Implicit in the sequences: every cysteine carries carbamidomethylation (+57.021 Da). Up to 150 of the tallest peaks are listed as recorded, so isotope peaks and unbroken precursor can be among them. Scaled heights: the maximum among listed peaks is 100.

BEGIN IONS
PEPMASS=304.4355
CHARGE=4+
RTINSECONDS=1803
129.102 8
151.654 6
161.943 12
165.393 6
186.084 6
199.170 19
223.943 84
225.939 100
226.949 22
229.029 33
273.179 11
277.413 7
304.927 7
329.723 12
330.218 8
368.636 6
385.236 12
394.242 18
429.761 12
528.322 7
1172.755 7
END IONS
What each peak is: 273.179 -> y4^2, 329.723 -> y5^2 +L, 394.242 -> y6^2 +E, 429.761 -> y7^2 +A, 528.322 -> y4-NH3, 385.236 -> y6-H2O^2
Candidate peptides:
1) KEVAELTRLR (confidence 0.90)
Formula: C52H95N17O16; Bond coverage: 4 of 9; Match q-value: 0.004; Protein: Spectrin beta chain, non-erythrocytic 1 (SPTBN1, Q01082); Location: 832-841; Organism: Homo sapiens; Measured neutral mass: 1213.713 Da; Residues whose order the peaks leave open: K1-V3, T7-R10

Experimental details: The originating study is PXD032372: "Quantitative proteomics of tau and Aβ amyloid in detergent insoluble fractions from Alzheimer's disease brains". This one is from Homo sapiens. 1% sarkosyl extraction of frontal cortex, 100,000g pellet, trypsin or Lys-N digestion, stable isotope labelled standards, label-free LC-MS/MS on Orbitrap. Enzyme: Lys-N. Instrument = Orbitrap Eclipse; fragmentation = HCD.